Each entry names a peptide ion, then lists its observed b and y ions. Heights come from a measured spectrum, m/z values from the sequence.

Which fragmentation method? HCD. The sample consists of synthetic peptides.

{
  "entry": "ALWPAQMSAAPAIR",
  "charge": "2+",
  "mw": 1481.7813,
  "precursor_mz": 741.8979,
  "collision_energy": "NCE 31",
  "mz": [175.119, 185.128, 371.208, 456.293, 468.261, 472.753, 527.330, 539.298, 556.798, 598.367, 649.837, 685.399, 798.397, 816.440, 944.498, 1015.535, 1112.588, 1298.667],
  "abundance": [967, 611, 399, 2189, 391, 290, 1833, 158, 2795, 2106, 1492, 4343, 188, 3535, 2131, 2245, 10000, 349],
  "ann": ["y1", "b2", "b3", "y4", "b4", "y9++", "y5", "b5", "y11++", "y6", "y12++", "y7", "b7", "y8", "y9", "y10", "y11", "y12"]
}

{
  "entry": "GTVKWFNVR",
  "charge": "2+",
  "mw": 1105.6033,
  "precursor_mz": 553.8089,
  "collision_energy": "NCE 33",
  "mz": [159.076, 175.119, 258.145, 274.187, 361.193, 386.240, 388.230, 425.240, 474.774, 525.298, 535.299, 572.319, 719.388, 721.378, 833.430, 849.473, 932.499, 948.541],
  "abundance": [503, 1411, 46, 206, 80, 105, 645, 2228, 435, 215, 3679, 396, 118, 10000, 124, 3735, 54, 714],
  "ann": ["b2", "y1", "b3", "y2", "y5++", "b4", "y3", "y6++", "y7++", "y8++", "y4", "b5", "b6", "y5", "b7", "y6", "b8", "y7"]
}

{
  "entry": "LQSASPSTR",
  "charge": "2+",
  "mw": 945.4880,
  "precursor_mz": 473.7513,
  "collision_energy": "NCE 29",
  "mz": [175.119, 242.150, 274.145, 329.182, 460.251, 547.283, 618.321, 705.353, 833.411],
  "abundance": [885, 2673, 289, 343, 1138, 1494, 1078, 10000, 350],
  "ann": ["y1", "b2", "y5++", "b3", "y4", "y5", "y6", "y7", "y8"]
}

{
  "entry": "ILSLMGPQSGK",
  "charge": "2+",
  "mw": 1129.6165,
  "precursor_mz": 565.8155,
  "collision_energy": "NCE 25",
  "mz": [147.113, 204.134, 227.175, 291.166, 314.207, 352.673, 409.215, 419.225, 427.292, 452.731, 509.273, 516.278, 558.332, 573.299, 615.353, 704.340, 817.424, 840.465, 904.456, 927.497, 984.518, 1017.540],
  "abundance": [121, 188, 3755, 369, 1168, 206, 115, 31, 360, 391, 421, 741, 409, 4070, 83, 3442, 1239, 59, 10000, 44, 20, 794],
  "ann": ["y1", "y2", "b2", "y3", "b3", "y7++", "y8++", "y4", "b4", "y9++", "y10++", "y5", "b5", "y6", "b6", "y7", "y8", "b8", "y9", "b9", "b10", "y10"]
}

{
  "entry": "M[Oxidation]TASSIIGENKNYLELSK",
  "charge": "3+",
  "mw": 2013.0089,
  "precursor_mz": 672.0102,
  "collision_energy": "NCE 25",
  "mz": [147.113, 234.145, 249.090, 320.127, 347.229, 407.159, 554.803, 589.356, 631.806, 647.836, 704.378, 760.920, 804.436, 847.952, 866.462, 883.470, 933.994, 1294.664],
  "abundance": [307, 859, 3716, 358, 368, 303, 267, 310, 208, 2666, 3713, 1470, 2727, 9185, 815, 10000, 3601, 392],
  "ann": ["y1", "y2", "b2", "b3", "y3", "b4", "y9++", "y5", "b12++", "y11++", "y12++", "y13++", "y14++", "y15++", "y7", "y16++", "y17++", "y11"]
}

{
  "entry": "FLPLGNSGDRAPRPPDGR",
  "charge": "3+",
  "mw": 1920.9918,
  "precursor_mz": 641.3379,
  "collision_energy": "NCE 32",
  "mz": [175.119, 232.140, 261.160, 358.213, 433.236, 511.286, 541.273, 642.361, 691.370, 726.359, 782.901, 831.427, 845.937, 874.447, 901.441],
  "abundance": [1164, 3894, 582, 115, 187, 793, 432, 10000, 322, 319, 171, 1428, 1927, 168, 134],
  "ann": ["y1", "y2", "b2", "b3", "y8++", "y9++", "y5", "b6", "b13++", "y14++", "y15++", "y16++", "b16++", "b17++", "b9"]
}

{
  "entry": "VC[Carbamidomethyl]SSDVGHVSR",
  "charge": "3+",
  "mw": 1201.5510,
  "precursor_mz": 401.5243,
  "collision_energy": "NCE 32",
  "mz": [175.119, 249.643, 260.106, 262.151, 278.154, 327.688, 361.219, 385.201, 428.717, 472.233, 498.278, 552.249, 555.300, 654.368, 769.395, 856.427, 943.459],
  "abundance": [3098, 1754, 1126, 3079, 2357, 2524, 3188, 1891, 2930, 4329, 2798, 2452, 10000, 3555, 3164, 3157, 1267],
  "ann": ["y1", "y4++", "b2", "y2", "y5++", "y6++", "y3", "y7++", "y8++", "y9++", "y4", "y10++", "y5", "y6", "y7", "y8", "y9"]
}

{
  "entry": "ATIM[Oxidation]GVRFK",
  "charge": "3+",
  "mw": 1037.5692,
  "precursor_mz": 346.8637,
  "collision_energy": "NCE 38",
  "mz": [147.113, 173.092, 294.181, 303.690, 377.207, 450.282, 549.351, 606.372, 753.408],
  "abundance": [3572, 1509, 1782, 713, 638, 1937, 1306, 10000, 2386],
  "ann": ["y1", "b2", "y2", "y5++", "y6++", "y3", "y4", "y5", "y6"]
}